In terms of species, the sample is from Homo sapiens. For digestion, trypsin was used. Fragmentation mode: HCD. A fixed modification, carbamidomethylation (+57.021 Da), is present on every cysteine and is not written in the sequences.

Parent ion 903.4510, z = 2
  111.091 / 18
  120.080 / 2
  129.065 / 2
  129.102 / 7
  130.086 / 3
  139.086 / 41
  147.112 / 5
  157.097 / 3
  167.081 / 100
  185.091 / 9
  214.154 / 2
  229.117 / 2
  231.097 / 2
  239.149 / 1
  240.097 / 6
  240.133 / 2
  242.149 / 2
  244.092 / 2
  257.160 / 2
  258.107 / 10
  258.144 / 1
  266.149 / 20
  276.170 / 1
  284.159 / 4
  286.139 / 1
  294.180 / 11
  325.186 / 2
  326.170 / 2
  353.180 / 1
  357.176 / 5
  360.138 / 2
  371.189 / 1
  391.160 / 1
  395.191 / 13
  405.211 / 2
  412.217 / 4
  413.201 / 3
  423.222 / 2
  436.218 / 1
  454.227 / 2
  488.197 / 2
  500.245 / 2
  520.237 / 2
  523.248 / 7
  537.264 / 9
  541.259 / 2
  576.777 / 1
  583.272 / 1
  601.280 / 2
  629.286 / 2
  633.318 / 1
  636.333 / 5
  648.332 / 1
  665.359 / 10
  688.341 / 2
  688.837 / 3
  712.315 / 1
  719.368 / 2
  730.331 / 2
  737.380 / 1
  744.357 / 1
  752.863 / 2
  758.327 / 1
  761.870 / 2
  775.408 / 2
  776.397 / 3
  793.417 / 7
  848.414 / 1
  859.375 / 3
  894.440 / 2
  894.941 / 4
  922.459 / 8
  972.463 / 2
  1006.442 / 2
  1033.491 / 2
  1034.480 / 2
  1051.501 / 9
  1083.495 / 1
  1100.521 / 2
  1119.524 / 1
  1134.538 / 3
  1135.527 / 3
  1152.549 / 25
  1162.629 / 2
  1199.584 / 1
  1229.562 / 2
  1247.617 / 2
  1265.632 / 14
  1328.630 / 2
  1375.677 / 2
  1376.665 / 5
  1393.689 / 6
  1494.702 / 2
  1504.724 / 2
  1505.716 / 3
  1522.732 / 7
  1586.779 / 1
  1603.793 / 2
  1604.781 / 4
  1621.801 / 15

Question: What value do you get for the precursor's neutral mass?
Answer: It is 1804.887 Da, since (m/z − 1.00728) × 2 gives that value.

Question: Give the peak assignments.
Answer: y1 +K (147.112), y2 +F (294.180), y3 +E (423.222), y4 +N (537.264), y5 +K (665.359), y6 +Q (793.417), y7 +E (922.459), y8 +E (1051.501), y9 +T (1152.549), y9++ (576.777), y10 +L (1265.632), y10++ (633.318), y11 +Q (1393.689), y12 +E (1522.732), y12++ (761.870), y13 +V (1621.801), b2 +[Acetyl]-AA (185.091), b3 +V (284.159), b4 +E (413.201), b5 +Q (541.259), y1-H2O (129.102), y1-NH3 (130.086), y2-H2O (276.170), y3-H2O (405.211), y4-NH3 (520.237), y5-NH3 (648.332), y6-H2O (775.408), y6-NH3 (776.397), y8-H2O (1033.491), y8-NH3 (1034.480), y9-H2O (1134.538), y9-NH3 (1135.527), y10-H2O (1247.617), y11-H2O (1375.677), y11-NH3 (1376.665), y11-H2O++ (688.341), y11-NH3++ (688.837), y12-H2O (1504.724), y12-NH3 (1505.716), y12-H2O++ (752.863), y13-H2O (1603.793), y13-NH3 (1604.781), b2-H2O (167.081), b3-H2O (266.149), b4-H2O (395.191), b5-H2O (523.248), b6-H2O (636.333), b7-H2O (737.380), b13-H2O (1494.702), a2 (157.097), prec-H2O++ (894.440), internal QL-CO (214.154), internal VE (229.117), internal TE (231.097), internal EQ-H2O (240.097), internal QL (242.149), internal NE (244.092), internal QK (257.160), internal EQ (258.107), internal EQL-H2O (353.180), internal VEQ (357.176), internal TEE (360.138), internal EQL (371.189), internal NEF (391.160), internal TEEQ (488.197), internal EQKN (500.245), F immonium (120.080), prec-H2O++ iso1 (894.941)

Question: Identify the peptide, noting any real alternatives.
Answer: [Acetyl]-AAVEQLTEEQKNEFK
Est. probability: 99%
Runners-up: none found

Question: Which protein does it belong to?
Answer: Troponin C, slow skeletal and cardiac muscles (TNNC1, P63316), residues 7 to 21.

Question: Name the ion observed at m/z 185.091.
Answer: The signal at m/z 185.091 is annotated b2: the first 2 residues (AA), charge 1+.